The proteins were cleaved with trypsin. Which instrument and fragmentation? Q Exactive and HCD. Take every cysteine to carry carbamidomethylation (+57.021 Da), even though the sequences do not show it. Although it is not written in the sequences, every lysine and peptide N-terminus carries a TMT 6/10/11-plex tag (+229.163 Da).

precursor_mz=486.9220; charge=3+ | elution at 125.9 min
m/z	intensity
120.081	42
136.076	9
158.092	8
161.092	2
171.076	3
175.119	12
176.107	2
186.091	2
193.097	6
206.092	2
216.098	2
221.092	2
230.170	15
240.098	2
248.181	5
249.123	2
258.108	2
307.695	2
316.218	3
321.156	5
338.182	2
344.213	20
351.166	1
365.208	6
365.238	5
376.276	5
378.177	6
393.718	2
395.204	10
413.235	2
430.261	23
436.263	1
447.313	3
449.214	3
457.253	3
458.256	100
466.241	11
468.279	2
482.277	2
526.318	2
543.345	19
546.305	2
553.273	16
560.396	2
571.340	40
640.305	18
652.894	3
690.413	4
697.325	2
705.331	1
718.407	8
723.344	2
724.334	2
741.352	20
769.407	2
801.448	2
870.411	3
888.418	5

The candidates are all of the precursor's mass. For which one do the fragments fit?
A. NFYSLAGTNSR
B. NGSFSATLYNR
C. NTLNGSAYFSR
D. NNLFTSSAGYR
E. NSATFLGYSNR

D, namely NNLFTSSAGYR. Count of matched b and y ions: 2 for A, 2 for B, 2 for C, 12 for D and 2 for E.

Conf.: 0.99
Peak identities: 120.08: imm F; 136.08: imm Y; 158.09: y1-NH3+; 175.12: y1+; 193.10: int(GY-CO); 216.10: int(SAG); 221.09: int(GY); 230.17: whole tag; 249.12: int(FT); 316.22: a1+; 321.16: y2-NH3+; 338.18: y2+; 344.21: b1+; 378.18: y3-NH3+; 395.20: y3+; 430.26: a2+; 449.21: y4-NH3+; 458.26: b2+; 466.24: y4+; 543.35: a3+; 553.27: y5+; 571.34: b3+; 640.31: y6+; 690.41: a4+; 718.41: b4+; 723.34: y7-H2O+; 741.35: y7+; 801.45: b5-H2O+; 870.41: y8-H2O+; 888.42: y8+